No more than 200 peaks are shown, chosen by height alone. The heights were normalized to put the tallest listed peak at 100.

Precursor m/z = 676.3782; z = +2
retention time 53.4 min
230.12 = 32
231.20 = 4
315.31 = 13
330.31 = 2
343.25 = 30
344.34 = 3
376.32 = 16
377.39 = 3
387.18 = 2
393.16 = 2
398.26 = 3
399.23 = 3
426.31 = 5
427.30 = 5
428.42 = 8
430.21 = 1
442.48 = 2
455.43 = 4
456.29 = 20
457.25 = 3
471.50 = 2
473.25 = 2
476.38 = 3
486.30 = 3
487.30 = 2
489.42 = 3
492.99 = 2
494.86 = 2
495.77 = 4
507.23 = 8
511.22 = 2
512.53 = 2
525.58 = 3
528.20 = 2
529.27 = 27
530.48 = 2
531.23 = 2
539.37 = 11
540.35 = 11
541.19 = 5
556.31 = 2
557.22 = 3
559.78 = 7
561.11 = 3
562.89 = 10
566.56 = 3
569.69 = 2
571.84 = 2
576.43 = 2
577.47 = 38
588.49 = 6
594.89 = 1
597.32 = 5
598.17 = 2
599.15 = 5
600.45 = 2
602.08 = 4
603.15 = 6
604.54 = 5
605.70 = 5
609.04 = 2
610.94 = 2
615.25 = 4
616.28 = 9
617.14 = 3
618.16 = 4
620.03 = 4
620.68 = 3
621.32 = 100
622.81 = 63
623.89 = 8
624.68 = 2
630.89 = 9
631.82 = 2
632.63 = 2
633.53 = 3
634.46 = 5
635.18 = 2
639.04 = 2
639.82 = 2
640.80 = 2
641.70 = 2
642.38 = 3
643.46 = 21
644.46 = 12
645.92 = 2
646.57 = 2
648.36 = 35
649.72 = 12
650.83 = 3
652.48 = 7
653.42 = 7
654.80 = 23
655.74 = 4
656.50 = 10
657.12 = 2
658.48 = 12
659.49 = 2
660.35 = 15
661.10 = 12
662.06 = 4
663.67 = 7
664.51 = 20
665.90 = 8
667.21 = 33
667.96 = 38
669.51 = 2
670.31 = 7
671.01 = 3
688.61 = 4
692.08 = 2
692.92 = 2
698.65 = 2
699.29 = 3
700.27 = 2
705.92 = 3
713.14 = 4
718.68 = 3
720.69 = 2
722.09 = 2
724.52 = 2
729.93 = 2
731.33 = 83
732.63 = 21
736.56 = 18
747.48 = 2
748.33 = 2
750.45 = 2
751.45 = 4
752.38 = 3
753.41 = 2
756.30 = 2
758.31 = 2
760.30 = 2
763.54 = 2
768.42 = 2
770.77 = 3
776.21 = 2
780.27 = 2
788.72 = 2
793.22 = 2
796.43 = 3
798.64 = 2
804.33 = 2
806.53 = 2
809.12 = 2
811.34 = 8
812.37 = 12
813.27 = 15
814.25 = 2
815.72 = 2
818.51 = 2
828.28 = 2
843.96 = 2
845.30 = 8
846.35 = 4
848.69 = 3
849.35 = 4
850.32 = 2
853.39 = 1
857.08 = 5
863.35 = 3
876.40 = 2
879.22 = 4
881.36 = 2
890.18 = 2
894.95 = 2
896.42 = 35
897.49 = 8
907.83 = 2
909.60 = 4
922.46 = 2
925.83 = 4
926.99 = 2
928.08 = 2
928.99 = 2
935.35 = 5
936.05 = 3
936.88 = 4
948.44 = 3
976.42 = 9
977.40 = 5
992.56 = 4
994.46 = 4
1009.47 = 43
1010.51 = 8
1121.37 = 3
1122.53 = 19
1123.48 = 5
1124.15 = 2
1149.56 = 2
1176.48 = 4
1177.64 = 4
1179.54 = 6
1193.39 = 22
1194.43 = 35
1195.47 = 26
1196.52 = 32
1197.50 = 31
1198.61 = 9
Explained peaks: y1 at 376.32, y2 at 507.23, y3 at 621.32, y5 at 896.42, y6 at 1009.47, b1 at 343.25, b2 at 456.29, b3 at 616.28, b4 at 731.33, b5 at 845.30, b6 at 976.42, a1 at 315.31, a2 at 428.42, precursor-H2O²⁺ at 667.21, y1 isotope at 377.39, b2 isotope at 457.25, b3 isotope at 617.14, b5 isotope at 846.35, y5 isotope at 897.49, b6 isotope at 977.40, y6 isotope at 1010.51
Match: [+229.1629]-LLC[+57.0215]DNMK[+229.1629]
Conf.: near certain
Molecular formula: C52[13C]8H104N12[15N]2O16S2
Matched intensity: 29%
Cleavages seen: 6 of 6
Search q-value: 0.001
Precursor neutral mass: 1350.742 Da

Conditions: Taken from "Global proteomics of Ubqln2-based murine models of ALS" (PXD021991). Species listed for the study: Homo sapiens and Mus musculus. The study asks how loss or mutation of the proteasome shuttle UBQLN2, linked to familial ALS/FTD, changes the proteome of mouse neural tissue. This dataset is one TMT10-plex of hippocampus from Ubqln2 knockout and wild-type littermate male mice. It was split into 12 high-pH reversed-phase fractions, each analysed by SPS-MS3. Protein cleavage by trypsin. Fragmentation | CID. Fragments were measured at unit resolution, so match them within 0.5 m/z.